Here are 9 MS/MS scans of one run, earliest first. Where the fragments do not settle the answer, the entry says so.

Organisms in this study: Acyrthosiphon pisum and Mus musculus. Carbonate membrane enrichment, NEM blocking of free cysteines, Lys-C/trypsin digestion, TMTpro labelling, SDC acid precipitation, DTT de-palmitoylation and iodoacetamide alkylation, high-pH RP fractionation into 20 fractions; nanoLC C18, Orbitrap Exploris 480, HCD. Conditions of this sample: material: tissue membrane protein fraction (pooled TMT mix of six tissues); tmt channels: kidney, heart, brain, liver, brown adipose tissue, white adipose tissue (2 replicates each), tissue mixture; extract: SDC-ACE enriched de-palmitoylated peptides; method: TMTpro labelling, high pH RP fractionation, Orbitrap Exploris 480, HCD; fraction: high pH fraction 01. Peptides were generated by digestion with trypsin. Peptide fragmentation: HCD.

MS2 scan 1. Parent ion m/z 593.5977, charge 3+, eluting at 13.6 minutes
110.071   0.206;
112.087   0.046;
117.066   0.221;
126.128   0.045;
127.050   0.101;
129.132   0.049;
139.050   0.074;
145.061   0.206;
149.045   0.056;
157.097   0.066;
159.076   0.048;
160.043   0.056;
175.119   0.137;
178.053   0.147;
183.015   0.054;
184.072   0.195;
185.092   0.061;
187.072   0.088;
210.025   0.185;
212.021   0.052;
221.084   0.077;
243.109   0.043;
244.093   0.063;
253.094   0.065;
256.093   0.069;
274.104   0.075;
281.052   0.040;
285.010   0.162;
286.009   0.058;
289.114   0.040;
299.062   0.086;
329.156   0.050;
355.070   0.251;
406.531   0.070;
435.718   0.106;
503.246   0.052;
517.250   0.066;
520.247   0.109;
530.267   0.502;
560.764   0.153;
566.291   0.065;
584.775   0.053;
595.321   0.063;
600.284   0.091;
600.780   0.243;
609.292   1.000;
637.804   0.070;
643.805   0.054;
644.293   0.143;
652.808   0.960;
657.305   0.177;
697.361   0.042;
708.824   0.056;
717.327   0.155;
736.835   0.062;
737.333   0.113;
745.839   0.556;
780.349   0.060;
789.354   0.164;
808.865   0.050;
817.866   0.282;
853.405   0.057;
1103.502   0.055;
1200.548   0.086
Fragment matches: 110.071 = imm H; 112.087 = imm R-17; 117.066 = a2; 127.050 = b2-18; 145.061 = b2; 157.097 = int. SP-28; 159.076 = int. GQ[Deamidated]-28; 175.119 = y1; 184.072 = b3-18; 185.092 = int. SP; 187.072 = int. GQ[Deamidated]; 256.093 = int. SGQ[Deamidated]-18; 274.104 = int. SGQ[Deamidated]; 289.114 = b4; 329.156 = y7(2+); 435.718 = y9(2+); 517.250 = y10(2+); 520.247 = y6; 560.764 = y11(2+); 600.284 = y12-18(2+); 600.780 = y12-17(2+); 609.292 = y12(2+); 643.805 = y13-18(2+); 644.293 = y13-17(2+); 652.808 = y13(2+); 657.305 = y7; 717.327 = y14(2+); 736.835 = y15-18(2+); 737.333 = y15-17(2+); 745.839 = y15(2+); 780.349 = y16-18(2+); 789.354 = y16(2+); 808.865 = y17-18(2+); 817.866 = y17(2+); 853.405 = y9-17; 1103.502 = y11-17; 1200.548 = y12-17
Best candidate: GSGSGQ[Deamidated]SPSYGRHGSGSGR
Chance of being right: 99%

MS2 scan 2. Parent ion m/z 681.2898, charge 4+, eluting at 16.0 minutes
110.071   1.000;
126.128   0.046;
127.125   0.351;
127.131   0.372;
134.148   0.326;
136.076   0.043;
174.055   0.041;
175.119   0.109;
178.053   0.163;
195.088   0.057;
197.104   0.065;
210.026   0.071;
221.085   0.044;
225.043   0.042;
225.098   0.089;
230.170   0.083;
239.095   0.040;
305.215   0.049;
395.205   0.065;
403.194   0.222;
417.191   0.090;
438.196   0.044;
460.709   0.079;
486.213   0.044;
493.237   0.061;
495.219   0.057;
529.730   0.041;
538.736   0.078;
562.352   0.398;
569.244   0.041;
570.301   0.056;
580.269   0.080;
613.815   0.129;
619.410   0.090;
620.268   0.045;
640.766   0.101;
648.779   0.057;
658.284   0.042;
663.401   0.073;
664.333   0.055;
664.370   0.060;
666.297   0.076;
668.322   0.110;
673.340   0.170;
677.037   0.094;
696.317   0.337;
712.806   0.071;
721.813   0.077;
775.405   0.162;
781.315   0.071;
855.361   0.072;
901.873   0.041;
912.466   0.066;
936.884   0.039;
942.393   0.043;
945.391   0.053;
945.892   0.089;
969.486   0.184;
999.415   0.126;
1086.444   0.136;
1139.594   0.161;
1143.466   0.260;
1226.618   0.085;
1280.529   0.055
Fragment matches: 110.071 = imm H; 136.076 = imm Y; 175.119 = y1; 195.088 = int. HG; 197.104 = b2-17; 225.098 = int. HS; 417.191 = b9(2+); 460.709 = b10(2+); 486.213 = int. YGQH; 493.237 = y5; 495.219 = b11-18(2+); 538.736 = b12-18(2+); 580.269 = y6; 620.268 = b13-18(2+); 640.766 = y13(2+); 648.779 = b14-18(2+); 668.322 = a8; 677.037 = precursor-17(4+); 696.317 = b8; 712.806 = b15-18(2+); 721.813 = b15(2+); 781.315 = y7-17; 855.361 = y8; 901.873 = y18(2+); 936.884 = y19-17(2+); 942.393 = y9; 945.391 = y19(2+); 945.892 = y19(2+) isotope; 999.415 = y10; 1086.444 = y11; 1143.466 = y12; 1280.529 = y13
Best candidate: GRHGSGSGHSSSYGQHGSGSGW[Dioxidation]SSSSGR
Chance of being right: 40%

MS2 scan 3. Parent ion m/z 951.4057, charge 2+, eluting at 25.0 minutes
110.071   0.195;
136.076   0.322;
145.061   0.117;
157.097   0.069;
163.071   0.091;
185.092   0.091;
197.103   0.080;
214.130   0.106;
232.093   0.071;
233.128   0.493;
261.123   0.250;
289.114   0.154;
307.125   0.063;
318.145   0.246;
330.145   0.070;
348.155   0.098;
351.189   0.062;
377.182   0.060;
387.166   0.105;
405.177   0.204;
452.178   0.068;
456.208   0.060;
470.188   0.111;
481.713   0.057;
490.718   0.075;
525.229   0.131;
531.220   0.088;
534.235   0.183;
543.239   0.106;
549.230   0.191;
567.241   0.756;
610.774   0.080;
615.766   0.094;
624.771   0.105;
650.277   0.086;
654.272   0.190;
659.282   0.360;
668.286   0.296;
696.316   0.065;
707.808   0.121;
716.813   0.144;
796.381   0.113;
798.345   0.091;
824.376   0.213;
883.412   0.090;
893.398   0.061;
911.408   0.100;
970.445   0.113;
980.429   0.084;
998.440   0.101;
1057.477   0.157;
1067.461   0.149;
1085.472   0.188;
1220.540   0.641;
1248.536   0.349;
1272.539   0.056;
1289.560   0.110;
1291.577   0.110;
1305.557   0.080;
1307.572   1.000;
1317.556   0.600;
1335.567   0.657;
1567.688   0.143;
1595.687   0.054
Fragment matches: 110.071 = imm H; 136.076 = imm Y; 145.061 = y2-18; 157.097 = int. SP-28; 163.071 = y2; 185.092 = int. SP; 197.103 = b2-17; 214.130 = b2; 232.093 = y3-18; 233.128 = int. PY-28; 261.123 = int. PY; 289.114 = y4-18; 307.125 = y4; 318.145 = int. PYG; 330.145 = int. YSP-18; 348.155 = int. YSP; 351.189 = b3; 405.177 = int. SPYG; 452.178 = y5-18; 456.208 = b10(2+); 470.188 = y5; 490.718 = b11-18(2+); 534.235 = b12-18(2+); 543.239 = b12(2+); 549.230 = y6-18; 567.241 = y6; 615.766 = b13-18(2+); 624.771 = b13(2+); 654.272 = y7; 659.282 = b14-18(2+); 668.286 = b14(2+); 696.316 = b8; 707.808 = b15-18(2+); 716.813 = b15(2+); 796.381 = a9; 798.345 = b16(2+); 824.376 = b9; 883.412 = a10; 893.398 = b10-18; 911.408 = b10; 970.445 = a11; 980.429 = b11-18; 998.440 = b11; 1057.477 = a12; 1067.461 = b12-18; 1085.472 = b12; 1220.540 = a13; 1248.536 = b13; 1307.572 = a14; 1317.556 = b14-18; 1335.567 = b14; 1567.688 = a16; 1595.687 = b16
Best candidate: GRHGSGSGQSSSYSPYGSGS
Chance of being right: 99%

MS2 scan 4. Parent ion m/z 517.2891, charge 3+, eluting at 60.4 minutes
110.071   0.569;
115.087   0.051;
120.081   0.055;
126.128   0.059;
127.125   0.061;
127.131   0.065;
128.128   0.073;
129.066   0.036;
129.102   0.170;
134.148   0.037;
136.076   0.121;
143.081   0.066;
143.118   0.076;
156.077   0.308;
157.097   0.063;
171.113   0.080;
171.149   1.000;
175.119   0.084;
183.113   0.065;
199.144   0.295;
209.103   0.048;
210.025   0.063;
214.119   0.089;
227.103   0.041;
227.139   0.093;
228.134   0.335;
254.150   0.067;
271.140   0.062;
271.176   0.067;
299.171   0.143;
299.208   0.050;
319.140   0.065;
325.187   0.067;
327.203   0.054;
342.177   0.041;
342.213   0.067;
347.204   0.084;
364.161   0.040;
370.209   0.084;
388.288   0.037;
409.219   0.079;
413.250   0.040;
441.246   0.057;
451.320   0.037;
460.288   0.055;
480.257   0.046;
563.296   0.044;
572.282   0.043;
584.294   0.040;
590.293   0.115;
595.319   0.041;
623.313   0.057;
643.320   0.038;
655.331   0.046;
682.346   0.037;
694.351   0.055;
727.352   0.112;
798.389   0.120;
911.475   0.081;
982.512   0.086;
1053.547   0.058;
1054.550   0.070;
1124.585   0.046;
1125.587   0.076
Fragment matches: none
Best candidate: unidentified

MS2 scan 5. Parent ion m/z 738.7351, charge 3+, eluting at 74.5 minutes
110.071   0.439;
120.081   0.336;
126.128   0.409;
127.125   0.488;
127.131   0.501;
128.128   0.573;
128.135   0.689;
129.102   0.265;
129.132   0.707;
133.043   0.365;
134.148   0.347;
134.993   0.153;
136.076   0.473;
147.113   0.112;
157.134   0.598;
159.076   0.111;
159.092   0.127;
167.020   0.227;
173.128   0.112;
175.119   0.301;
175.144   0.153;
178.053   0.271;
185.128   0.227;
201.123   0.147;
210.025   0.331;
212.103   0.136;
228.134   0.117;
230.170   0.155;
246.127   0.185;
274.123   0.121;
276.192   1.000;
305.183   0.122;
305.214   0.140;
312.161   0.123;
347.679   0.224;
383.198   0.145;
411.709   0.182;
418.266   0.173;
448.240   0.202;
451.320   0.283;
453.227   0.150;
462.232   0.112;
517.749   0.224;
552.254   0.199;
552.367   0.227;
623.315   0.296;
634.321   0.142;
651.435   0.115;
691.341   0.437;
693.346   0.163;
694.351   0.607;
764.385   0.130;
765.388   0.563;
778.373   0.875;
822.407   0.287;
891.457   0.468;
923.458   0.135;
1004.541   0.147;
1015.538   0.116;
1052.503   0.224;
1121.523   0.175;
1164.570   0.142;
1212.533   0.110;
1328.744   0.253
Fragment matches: 129.102 = y1-18; 133.043 = imm C(cam); 147.113 = y1; 157.134 = a2; 185.128 = b2; 201.123 = y4-17(2+); 305.183 = y3; 418.266 = y4; 1015.538 = y20(2+); 1328.744 = y12
Best candidate: ALGGLGSGIC[Carbamidomethyl]PNKETLIDLGTK
Chance of being right: 60%

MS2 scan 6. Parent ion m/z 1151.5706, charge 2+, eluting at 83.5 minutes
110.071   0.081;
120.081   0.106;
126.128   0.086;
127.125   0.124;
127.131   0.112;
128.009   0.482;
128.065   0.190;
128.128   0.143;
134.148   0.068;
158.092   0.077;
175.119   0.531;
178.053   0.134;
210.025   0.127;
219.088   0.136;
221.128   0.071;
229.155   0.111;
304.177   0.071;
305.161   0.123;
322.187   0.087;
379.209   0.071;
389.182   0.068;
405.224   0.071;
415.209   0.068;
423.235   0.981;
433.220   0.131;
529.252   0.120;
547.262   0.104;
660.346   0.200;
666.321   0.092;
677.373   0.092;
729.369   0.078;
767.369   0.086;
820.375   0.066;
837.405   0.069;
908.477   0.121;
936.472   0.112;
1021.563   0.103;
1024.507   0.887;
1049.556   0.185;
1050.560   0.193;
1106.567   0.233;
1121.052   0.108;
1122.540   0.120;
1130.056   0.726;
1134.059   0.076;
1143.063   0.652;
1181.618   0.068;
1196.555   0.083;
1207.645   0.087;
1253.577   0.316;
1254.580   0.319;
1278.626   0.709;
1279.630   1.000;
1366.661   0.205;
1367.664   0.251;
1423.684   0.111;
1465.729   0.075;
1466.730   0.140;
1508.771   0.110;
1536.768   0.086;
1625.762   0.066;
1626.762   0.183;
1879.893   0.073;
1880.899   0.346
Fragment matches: none
Best candidate: unidentified

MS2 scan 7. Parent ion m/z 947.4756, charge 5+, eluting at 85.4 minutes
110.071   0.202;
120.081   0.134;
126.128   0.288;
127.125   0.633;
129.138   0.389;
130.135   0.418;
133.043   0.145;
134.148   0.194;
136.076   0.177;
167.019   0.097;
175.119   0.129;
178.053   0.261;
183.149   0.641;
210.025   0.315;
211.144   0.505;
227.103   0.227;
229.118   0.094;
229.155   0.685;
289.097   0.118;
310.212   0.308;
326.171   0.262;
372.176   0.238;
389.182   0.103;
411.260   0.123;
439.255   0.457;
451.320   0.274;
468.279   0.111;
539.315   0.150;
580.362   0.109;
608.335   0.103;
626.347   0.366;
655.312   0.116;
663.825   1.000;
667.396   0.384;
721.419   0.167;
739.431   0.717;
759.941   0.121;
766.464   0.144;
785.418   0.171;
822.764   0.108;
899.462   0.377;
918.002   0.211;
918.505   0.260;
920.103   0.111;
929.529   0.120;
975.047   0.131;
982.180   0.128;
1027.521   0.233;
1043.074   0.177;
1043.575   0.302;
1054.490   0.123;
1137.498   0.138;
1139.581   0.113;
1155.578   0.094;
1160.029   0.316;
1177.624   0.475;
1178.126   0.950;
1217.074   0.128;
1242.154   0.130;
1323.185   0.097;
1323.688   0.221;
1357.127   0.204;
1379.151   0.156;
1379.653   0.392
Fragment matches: 110.071 = imm H; 120.081 = imm F; 133.043 = imm C(cam); 136.076 = imm Y; 175.119 = y1; 655.312 = y11-17(2+); 663.825 = y11(2+)
Best candidate: TVKEFC[Carbamidomethyl]QQEVEPMC[Carbamidomethyl]KESDHIHIIALAQALSVSIQVEYMDR picked at isotope +1
Chance of being right: 30%
Competing matches: TVKEFC[Carbamidomethyl]QQEVEPMC[Carbamidomethyl]KESDHIHIIALAQALSVSIQ[Deamidated]VEYMDR (confidence 15%)

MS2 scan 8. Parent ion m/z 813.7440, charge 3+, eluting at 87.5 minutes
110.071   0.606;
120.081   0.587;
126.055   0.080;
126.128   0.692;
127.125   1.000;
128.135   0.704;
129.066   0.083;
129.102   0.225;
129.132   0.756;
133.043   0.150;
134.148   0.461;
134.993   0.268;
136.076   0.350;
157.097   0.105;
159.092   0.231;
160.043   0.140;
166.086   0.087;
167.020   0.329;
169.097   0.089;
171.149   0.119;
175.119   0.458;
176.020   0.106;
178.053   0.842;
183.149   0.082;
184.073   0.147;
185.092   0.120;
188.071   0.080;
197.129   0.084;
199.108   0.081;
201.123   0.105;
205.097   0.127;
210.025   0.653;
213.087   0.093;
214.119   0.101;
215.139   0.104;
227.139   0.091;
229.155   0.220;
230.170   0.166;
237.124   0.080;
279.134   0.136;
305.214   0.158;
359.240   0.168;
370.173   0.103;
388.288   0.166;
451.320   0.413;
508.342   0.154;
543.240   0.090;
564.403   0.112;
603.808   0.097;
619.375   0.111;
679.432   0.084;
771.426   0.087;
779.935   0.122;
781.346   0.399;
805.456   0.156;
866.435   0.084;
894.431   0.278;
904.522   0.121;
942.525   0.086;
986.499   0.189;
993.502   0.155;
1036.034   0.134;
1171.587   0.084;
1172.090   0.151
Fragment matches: 110.071 = imm H; 120.081 = imm F; 133.043 = imm C(cam); 157.097 = a2; 175.119 = y1; 185.092 = b2; 214.119 = a3; 359.240 = y3; 370.173 = b4; 771.426 = y13-17(2+); 779.935 = y13(2+); 805.456 = y7; 904.522 = y8; 1171.587 = y20(2+); 1172.090 = y20(2+) isotope
Best candidate: PSGQVC[Carbamidomethyl]HDQQRLEVIFADLAR
Chance of being right: 90%

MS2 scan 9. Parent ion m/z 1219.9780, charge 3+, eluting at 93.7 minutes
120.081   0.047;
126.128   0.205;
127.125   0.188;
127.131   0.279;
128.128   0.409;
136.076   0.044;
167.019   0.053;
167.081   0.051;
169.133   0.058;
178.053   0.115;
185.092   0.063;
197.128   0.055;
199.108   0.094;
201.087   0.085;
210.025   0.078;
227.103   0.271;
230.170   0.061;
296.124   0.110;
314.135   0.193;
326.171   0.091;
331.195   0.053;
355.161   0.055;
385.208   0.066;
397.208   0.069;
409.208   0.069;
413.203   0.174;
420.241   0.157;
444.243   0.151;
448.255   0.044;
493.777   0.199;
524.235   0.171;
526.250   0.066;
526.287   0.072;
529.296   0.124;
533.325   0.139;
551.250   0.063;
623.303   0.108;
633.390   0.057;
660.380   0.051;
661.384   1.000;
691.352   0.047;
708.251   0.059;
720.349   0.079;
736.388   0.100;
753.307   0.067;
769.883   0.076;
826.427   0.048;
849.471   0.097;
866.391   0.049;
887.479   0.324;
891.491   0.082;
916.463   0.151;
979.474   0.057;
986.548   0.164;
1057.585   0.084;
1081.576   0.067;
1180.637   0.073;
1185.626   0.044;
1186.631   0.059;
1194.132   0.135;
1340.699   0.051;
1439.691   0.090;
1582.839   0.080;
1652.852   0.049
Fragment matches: 201.087 = b2; 397.208 = b4; 444.243 = y8(2+); 493.777 = y9(2+); 887.479 = b10; 986.548 = y9
Best candidate: EAPVAPAPGPAPAPPPGQKPAGEAVAGSGSGVLSRPASEK picked at isotope +1
Chance of being right: 45%
Competing matches: RESASVPAAPTSAPATSAAVTSVSVPATAPVAAPARAGGR (confidence 10%)